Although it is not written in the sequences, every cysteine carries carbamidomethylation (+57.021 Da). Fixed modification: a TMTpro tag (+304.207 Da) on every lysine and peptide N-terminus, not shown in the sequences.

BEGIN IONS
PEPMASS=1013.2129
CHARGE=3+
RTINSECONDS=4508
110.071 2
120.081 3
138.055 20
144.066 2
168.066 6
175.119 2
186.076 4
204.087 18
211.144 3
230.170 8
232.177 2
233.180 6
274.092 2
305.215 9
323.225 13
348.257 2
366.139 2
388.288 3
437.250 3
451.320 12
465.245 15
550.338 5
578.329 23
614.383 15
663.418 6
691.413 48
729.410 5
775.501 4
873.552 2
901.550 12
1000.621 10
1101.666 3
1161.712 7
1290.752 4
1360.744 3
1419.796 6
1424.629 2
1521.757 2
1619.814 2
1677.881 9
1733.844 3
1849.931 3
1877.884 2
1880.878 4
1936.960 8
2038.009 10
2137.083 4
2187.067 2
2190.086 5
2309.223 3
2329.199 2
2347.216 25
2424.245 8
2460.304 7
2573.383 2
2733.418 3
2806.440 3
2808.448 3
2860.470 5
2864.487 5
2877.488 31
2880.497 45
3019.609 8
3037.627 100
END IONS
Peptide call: CILPLVTSGDEEEEKDYK
Match confidence: secure
Modified residues: only the fixed ones
Monoisotopic mass: 3036.6147 Da
Error: +0.7 ppm
Intensity explained: 62%
Bonds covered: 14 of 17
Stretches of unproven order: P4-L5, G9-D10
Interpreted peaks:
211.144 → internal LP
305.215 → intact tag
437.250 → a1
451.320 → y1
465.245 → b1
550.338 → a2
578.329 → b2
614.383 → y2
663.418 → a3
691.413 → b3
729.410 → y3
873.552 → a5
901.550 → b5
1000.621 → b6
1101.666 → b7
1161.712 → y4
1290.752 → y5
1360.744 → b10
1419.796 → y6
1677.881 → y8
1849.931 → y10
1936.960 → y11
2038.009 → y12
2137.083 → y13
2309.223 → b15
2329.199 → y15-H2O
2347.216 → y15
2424.245 → b16
2460.304 → y16
2573.383 → y17
3037.627 → parent

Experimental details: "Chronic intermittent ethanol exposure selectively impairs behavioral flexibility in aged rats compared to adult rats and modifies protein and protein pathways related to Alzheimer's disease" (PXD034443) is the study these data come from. The sample was prepared from Rattus norvegicus. Protease: trypsin. Instrument: Q Exactive HF.